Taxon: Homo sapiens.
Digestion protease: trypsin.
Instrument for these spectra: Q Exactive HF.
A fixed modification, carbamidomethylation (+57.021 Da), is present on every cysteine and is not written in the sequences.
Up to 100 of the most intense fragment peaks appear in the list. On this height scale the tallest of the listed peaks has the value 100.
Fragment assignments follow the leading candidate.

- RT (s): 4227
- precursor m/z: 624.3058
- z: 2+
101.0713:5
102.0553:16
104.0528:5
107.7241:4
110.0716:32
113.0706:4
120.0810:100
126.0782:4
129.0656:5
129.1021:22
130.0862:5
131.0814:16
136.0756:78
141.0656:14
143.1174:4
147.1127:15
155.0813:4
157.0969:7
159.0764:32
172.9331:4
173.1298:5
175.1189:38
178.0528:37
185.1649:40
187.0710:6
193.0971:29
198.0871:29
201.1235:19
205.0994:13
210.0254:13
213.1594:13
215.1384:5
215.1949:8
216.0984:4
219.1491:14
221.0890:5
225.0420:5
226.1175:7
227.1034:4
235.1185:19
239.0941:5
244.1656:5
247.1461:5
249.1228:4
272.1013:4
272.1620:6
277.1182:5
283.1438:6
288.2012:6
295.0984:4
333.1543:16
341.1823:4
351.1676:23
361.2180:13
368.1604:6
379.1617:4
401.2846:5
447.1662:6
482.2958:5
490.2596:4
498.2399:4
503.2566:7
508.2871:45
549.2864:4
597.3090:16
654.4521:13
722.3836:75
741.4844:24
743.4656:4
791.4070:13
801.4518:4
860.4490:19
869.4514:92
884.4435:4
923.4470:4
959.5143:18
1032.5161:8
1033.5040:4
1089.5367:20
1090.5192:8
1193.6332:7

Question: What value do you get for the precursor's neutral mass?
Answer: (m/z − 1.00728) × 2 = 1246.597 Da.

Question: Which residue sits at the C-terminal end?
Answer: That is arginine (R).

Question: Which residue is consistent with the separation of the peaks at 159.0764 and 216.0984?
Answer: With a residue mass of 57.0215, glycine (G) matches the gap of 57.0220.

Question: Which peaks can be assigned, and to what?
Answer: 175.12 y1, 361.22 y3, 508.29 y4, 722.38 y6, 869.45 y7, 1032.52 y8, 1089.54 y9, 159.08 b2, 216.10 b3, 379.16 b4, 141.07 b2-H2O, 198.09 b3-H2O, 131.08 a2, 351.17 a4, 219.15 int(FV-CO), 247.15 int(FV), 368.16 int(GYF), 120.08 imm(F), 136.08 imm(Y)

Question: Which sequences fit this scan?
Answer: GTGYFVDFSVR
Probability correct: 99%
Other possibilities: nothing close